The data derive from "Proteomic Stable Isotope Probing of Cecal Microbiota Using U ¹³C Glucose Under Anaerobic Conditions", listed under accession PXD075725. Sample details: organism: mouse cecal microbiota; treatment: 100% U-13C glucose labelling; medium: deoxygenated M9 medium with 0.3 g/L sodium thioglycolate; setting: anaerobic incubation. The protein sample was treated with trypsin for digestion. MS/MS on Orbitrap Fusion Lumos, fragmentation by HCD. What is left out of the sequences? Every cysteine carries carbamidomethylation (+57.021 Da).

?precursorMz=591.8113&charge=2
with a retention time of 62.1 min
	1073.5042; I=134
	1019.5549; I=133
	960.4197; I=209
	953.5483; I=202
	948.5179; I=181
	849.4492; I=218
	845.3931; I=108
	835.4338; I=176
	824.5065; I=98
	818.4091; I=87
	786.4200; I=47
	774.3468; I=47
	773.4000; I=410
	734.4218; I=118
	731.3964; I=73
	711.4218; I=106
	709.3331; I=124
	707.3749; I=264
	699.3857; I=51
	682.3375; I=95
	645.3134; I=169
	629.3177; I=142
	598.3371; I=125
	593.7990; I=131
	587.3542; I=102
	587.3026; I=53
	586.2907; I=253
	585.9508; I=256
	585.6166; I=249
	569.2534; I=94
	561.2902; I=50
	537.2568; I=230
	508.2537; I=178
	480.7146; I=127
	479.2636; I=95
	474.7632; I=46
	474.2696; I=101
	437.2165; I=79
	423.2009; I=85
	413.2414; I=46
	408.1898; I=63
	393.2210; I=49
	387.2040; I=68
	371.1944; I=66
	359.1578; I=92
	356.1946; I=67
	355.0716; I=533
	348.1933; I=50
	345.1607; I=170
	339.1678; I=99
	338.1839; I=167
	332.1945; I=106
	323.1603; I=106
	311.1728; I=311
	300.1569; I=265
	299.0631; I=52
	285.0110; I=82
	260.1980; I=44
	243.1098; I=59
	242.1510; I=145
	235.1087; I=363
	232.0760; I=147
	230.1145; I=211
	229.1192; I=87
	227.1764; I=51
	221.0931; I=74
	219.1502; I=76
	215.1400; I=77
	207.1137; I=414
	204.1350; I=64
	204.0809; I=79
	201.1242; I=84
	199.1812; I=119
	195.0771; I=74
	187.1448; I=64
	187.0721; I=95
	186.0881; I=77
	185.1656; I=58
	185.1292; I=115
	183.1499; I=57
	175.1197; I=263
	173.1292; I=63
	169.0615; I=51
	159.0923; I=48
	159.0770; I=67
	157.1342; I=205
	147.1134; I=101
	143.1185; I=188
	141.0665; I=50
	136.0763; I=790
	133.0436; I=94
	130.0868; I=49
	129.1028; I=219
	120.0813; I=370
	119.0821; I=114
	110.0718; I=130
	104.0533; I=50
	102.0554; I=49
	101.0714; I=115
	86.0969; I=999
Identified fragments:
175.1197,y1 +R
474.2696,y4 +EAV
587.3542,y5 +I
734.4218,y6 +F
849.4492,y7 +D
1019.5549,y9 +GI
221.0931,b2 +YG
300.1569,internal EAV
413.2414,internal IEAV
86.0969,imm L/I
102.0554,imm E
120.0813,imm F
136.0763,imm Y
Best candidate: YGIDFIEAVR
Reliability: 99%
Formula: C55H83N13O16
Calculated mass: 1181.6081 Da
Precursor error: -0.0 ppm
Intensity explained: 24%
Backbone bonds with an ion: 7 of 9
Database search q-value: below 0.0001
Observed mass: 1181.608 Da
Probably co-isolated: QGGICAIIDAEHAFDR [z=3] - b2 186.0881, b3 243.1098, b4 356.1946, y3 437.2165, y4 508.2537, y5 645.3134, y7 845.3931, y8 960.4197, y9 1073.5042